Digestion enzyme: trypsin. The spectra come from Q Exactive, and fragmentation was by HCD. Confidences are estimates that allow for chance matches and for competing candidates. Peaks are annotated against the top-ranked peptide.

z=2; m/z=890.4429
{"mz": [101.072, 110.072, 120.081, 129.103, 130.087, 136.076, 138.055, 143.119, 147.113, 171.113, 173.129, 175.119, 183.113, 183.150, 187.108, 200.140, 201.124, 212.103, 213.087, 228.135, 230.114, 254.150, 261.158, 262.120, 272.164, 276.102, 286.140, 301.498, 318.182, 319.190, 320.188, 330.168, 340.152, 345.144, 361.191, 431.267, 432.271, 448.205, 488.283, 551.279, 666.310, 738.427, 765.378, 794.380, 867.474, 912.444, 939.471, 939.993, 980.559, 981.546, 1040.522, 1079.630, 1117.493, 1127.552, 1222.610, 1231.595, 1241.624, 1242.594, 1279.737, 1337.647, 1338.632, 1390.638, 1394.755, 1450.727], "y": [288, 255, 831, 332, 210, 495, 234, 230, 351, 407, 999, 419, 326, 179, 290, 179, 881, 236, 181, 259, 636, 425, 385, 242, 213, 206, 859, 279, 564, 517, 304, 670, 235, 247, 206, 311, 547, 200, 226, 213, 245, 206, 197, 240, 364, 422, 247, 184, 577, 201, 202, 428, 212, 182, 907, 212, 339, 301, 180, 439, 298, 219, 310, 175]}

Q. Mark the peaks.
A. {"y1+ +K": 147.11, "y4+ +EQF": 551.28, "y5+ +D": 666.31, "y6+ +V": 765.38, "y7+ +F": 912.44, "y10+ +PNV": 1222.61, "y11+ +D": 1337.65, "y12+ +I": 1450.73, "b2+ +TV": 201.12, "b3+ +E": 330.17, "y1-H2O+": 129.10, "y1-NH3+": 130.09, "b2-H2O+": 183.11, "a2+": 173.13, "imm(Q)": 101.07, "imm(F)": 120.08}

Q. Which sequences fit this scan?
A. {"TVEIDPNVFVDEQFK": "almost certain, 99%"}